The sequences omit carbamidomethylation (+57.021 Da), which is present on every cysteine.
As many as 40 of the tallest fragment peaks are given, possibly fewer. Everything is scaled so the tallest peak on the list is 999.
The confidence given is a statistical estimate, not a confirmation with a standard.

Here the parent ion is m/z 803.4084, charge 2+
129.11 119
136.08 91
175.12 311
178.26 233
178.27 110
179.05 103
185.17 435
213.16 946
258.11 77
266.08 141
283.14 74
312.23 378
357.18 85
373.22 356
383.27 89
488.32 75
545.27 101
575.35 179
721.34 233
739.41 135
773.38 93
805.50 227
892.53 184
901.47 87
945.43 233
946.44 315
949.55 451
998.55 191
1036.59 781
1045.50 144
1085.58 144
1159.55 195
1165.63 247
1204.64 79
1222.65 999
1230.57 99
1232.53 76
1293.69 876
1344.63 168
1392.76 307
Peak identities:
- y1 +C, 179.05
- y2 +S, 266.08
- y9, 998.55
- y10 +S, 1085.58
- imm(Y), 136.08
Best hit: YASAQSPGRPVILSC [toss-up]

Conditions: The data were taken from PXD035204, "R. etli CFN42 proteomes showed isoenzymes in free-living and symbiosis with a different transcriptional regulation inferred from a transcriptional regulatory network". The sample originates from Rhizobium etli CFN 42. Protein digestion was performed with trypsin. The peptide ions were fragmented by HCD; the mass spectrometer was LTQ.